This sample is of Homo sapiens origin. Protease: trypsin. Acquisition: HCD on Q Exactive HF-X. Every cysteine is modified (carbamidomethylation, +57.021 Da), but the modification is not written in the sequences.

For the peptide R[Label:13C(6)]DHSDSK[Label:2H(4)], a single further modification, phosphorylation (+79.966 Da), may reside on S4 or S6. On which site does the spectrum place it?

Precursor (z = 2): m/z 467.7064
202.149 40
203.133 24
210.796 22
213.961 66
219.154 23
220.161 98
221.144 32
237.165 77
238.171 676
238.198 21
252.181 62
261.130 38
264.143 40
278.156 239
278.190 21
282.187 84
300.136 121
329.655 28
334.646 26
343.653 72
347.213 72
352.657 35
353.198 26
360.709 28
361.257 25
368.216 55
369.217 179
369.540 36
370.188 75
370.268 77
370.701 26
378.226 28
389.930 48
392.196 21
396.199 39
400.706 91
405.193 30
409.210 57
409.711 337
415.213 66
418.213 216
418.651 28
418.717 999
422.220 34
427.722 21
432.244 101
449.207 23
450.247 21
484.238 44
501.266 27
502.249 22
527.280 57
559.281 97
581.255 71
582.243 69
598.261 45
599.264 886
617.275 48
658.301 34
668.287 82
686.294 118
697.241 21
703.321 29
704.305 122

It is on S4, making the peptide R[Label:13C(6)]DHS[Phospho]DSK[Label:2H(4)]. For y2+ at 238.171, y3+ at 353.198 and b5+ at 697.241, S4 gives a match and placement on S6 gives none.

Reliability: 99%
What each peak is: 238.171 y2+; 353.198 y3+; 278.156 b2+; 415.213 b3+; 697.241 b5+; 220.161 y2-H2O+; 221.144 y2-NH3+; 422.220 y4-H3PO4+; 559.281 y5-H3PO4+; 261.130 b2-NH3+; 484.238 b4-H3PO4+; 599.264 b5-H3PO4+; 300.136 b5-H3PO4++; 686.294 b6-H3PO4+; 343.653 b6-H3PO4++; 418.717 p-H3PO4++